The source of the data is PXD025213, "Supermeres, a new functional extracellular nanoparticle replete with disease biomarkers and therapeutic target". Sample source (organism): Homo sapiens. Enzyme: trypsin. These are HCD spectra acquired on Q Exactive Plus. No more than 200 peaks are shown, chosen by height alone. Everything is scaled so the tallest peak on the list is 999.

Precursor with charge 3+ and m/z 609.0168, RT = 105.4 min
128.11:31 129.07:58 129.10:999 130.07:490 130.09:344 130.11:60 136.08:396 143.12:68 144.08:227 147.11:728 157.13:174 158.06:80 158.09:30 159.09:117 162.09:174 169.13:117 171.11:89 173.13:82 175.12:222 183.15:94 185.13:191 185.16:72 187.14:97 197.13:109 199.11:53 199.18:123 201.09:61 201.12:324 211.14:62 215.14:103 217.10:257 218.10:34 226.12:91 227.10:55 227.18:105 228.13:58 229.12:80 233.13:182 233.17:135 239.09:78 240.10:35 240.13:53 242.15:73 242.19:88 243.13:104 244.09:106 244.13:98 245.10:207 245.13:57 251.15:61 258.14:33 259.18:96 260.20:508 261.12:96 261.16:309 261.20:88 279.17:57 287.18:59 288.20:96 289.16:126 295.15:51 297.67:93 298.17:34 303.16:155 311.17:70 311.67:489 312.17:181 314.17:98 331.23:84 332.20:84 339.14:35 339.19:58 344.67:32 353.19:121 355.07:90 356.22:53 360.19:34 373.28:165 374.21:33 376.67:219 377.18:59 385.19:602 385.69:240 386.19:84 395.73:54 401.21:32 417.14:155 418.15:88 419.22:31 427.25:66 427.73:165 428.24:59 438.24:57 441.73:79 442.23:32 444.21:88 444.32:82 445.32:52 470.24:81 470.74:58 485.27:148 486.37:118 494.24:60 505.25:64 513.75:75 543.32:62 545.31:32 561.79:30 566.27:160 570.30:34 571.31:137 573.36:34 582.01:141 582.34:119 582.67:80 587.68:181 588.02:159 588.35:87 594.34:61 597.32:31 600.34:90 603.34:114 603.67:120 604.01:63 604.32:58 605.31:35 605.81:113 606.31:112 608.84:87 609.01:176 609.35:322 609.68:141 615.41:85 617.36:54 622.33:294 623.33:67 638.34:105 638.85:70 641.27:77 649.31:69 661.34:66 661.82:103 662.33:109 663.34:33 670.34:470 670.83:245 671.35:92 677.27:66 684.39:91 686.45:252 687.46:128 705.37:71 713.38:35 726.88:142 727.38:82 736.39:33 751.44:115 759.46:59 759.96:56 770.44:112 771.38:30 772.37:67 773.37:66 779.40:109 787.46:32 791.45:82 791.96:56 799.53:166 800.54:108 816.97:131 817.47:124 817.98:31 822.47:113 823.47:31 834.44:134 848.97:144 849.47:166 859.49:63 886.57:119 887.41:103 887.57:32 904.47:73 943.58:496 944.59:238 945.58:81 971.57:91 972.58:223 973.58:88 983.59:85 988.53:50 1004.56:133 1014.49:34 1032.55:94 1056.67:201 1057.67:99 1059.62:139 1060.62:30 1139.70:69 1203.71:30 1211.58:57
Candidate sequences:
* KDGALHM[Oxidation]IGSLAEILLK - 99%
Modified residues: oxidation on M7 | Formula: C81H141N21O24S | Calculated monoisotopic mass: 1824.0179 Da | Precursor error: +5.8 ppm | Bond coverage: 14 of 16 | From protein: Importin-7 (IPO7, O95373) | Precursor neutral mass: 1824.029 Da
Peak annotations:
129.10: y1-H2O
130.09: y1-NH3
130.11: y1-H2O isotope
147.11: y1
187.14: y3++
226.12: b2-H2O
227.10: b2-NH3
240.13: IGS-H2O internal
242.15: GAL internal
242.19: y2-H2O
244.09: DGA internal
244.13: b2
258.14: IGS internal
260.20: y2
261.20: y2 isotope
303.16: b6-NH3++
311.67: b6++
312.17: b6++ isotope
314.17: LAE internal
356.22: EIL internal
373.28: y3
376.67: b7-NH3++
377.18: b7-NH3++ isotope
385.19: b7++
385.69: b7++ isotope
386.19: b7++ 2nd isotope
401.21: SLAE internal
427.25: LAEI internal
441.73: b8++
442.23: b8++ isotope
470.24: b9++
470.74: b9++ isotope
485.27: b5
486.37: y4
513.75: b10++
570.30: b11++
587.68: prec-CH4SO+++
588.02: prec-CH4SO+++ isotope
588.35: prec-CH4SO+++ 2nd isotope
594.34: a6
603.34: prec-NH3+++
603.67: prec-NH3+++ isotope
604.01: prec-NH3+++ 2nd isotope
604.32: b6-H2O
605.81: b12++
606.31: b12++ isotope
609.01: prec+++
609.35: prec+++ isotope
609.68: prec+++ 2nd isotope
615.41: y5
622.33: b6
623.33: b6 isotope
661.34: b13-H2O++
661.82: b13-NH3++
670.34: b13++
670.83: b13++ isotope
686.45: y6
705.37: b7-CH4SO
726.88: b14++
759.46: y15-CH4SO++
759.96: y15-CH4SO++ isotope
791.45: y15++
791.96: y15++ isotope
799.53: y7
800.54: y7 isotope
816.97: y16-CH4SO++
817.47: y16-CH4SO++ isotope
817.98: y16-CH4SO++ 2nd isotope
848.97: y16++
849.47: y16++ isotope
886.57: y8
887.57: y8 isotope
943.58: y9
944.59: y9 isotope
1056.67: y10
1057.67: y10 isotope
1139.70: y11-CH4SO
1203.71: y11